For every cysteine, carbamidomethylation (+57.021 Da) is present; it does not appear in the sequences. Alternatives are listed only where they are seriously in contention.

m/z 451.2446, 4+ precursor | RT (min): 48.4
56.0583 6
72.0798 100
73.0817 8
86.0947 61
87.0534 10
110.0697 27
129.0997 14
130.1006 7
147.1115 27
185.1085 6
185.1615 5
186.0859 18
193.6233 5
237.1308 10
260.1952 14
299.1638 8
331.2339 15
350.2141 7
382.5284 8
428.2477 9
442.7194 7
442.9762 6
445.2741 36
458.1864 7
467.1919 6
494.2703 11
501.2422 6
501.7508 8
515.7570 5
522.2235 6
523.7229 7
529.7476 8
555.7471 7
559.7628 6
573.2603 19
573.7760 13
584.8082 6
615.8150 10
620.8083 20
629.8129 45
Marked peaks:
* 147.1115 = y1 +K
* 260.1952 = y2 +I
* 331.2339 = y3 +A
* 445.2741 = y4 +N
* 350.2141 = b3 +LVH
* 501.2422 = b9²⁺
* 529.7476 = b10²⁺ +G
* 573.2603 = b11²⁺ +S
* 629.8129 = b12²⁺ +L
* 129.0997 = y1-H2O
* 428.2477 = y4-NH3
* 620.8083 = b12-H2O²⁺
* 185.1615 = a2
* 186.0859 = int. NA
* 237.1308 = int. VH
* 458.1864 = int. DLND
* 72.0798 = imm(V)
* 86.0947 = imm(L/I)
* 87.0534 = imm(N)
* 110.0697 = imm(H)
* 73.0817 = imm(V) 13C
Assignment: LVHGDLNDHGSLVNAIK (99%)
PTMs: none
Elemental formula: C78H128N24O25
Error: +0.6 ppm
Backbone bonds with an ion: 9 of 16
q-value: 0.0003
Protein: NmrA-like domain-containing protein (L484_018564, W9QRT5)
Precursor neutral mass: 1800.949 Da
Order not fixed by the main ion series: L1-H3, G4-H9

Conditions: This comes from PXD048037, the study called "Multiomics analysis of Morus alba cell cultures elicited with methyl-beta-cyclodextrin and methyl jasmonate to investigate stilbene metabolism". Sample origin: Morus alba. Sample details: material: suspension culture cells; extract: total protein, phenol extraction, tryptic digest. Proteins were cut into peptides with trypsin. How were the spectra acquired? On 6550 iFunnel Q-TOF LC/MS, using CID.